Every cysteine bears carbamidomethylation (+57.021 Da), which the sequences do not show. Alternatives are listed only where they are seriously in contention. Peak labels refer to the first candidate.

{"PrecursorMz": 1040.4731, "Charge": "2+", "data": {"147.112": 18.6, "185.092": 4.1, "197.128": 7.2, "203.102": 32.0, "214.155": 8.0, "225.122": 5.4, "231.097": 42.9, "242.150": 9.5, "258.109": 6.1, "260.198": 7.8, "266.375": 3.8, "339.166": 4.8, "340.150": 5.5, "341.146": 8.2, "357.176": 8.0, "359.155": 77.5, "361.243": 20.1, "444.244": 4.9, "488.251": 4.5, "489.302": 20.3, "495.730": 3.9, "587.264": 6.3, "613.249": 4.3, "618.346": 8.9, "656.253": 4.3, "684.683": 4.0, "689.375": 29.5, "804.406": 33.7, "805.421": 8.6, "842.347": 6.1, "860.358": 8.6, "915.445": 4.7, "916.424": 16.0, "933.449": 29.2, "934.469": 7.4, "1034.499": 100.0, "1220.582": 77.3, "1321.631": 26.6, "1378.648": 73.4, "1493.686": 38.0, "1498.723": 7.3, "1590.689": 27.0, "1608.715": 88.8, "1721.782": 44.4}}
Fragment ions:
1034.499: y9
1608.715: y14
359.155: b3
1220.582: y10
1378.648: y12
1721.782: y15
231.097: b2
1493.686: y13
804.406: y7
203.102: a2
689.375: y6
933.449: y8
1590.689: y14-H2O
1321.631: y11
489.302: y4
361.243: y3
147.112: y1
916.424: y8-NH3
242.150: int QL
618.346: y5
860.358: b8
341.146: b3-H2O
214.155: int QL-CO
357.176: int QLD
260.198: y2
587.264: b5
258.109: int EQ
842.347: b8-H2O
915.445: y8-H2O
What it could be:
  TEQLDDGTWTEDAEQTLK: 0.99
Chemical formula: C87H134N22O37
Error: +1.7 ppm
Intensity explained: 92%
Cleavages seen: 16 of 17
Protein match: Dihydropyrimidine dehydrogenase [NADP(+)] (NEMVEDRAFT_v1g190441, A7SJG5)
Measured neutral mass: 2078.932 Da
Order not shown by the fragments: T1-E2

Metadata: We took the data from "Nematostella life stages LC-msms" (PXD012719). Derived from Nematostella vectensis. The proteins underwent trypsin digestion. Data were collected on Q Exactive. Where isotope peaks gave a fragment's charge, it was converted to its singly charged m/z.